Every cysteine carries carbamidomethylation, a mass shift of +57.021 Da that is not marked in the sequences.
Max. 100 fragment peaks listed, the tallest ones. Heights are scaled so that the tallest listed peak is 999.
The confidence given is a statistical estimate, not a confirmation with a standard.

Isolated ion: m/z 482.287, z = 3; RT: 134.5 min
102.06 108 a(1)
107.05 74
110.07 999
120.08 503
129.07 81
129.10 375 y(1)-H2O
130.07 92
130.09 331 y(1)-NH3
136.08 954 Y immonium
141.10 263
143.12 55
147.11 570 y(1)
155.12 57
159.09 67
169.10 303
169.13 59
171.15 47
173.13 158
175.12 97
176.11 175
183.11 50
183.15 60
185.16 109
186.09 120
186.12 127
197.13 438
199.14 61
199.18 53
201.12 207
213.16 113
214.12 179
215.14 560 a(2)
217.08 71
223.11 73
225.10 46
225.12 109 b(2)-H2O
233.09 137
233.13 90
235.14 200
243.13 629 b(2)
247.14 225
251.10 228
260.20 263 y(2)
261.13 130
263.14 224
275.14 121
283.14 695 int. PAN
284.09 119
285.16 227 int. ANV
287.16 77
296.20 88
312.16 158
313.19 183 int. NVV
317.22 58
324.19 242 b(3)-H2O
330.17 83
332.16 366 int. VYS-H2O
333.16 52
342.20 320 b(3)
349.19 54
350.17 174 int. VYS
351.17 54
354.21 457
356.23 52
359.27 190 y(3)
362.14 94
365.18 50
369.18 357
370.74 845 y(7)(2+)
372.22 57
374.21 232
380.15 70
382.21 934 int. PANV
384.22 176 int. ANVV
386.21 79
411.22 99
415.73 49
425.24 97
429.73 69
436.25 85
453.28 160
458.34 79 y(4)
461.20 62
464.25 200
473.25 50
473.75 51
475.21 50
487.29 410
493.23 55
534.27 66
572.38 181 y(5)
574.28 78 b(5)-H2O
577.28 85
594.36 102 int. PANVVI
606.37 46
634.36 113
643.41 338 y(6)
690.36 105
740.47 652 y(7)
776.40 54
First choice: EIVYSIPANVVIK
Est. probability: 99%
Monoisotopic mass: 1443.8337 Da
Explained intensity: 49%
Bond coverage: 9 of 12
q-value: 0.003
Taxon: Caenorhabditis elegans
Observed mass: 1443.839 Da

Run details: The study covers Caenorhabditis elegans and Homo sapiens. The peptides result from digestion with trypsin. Instrument: Q Exactive HF; fragmentation: HCD.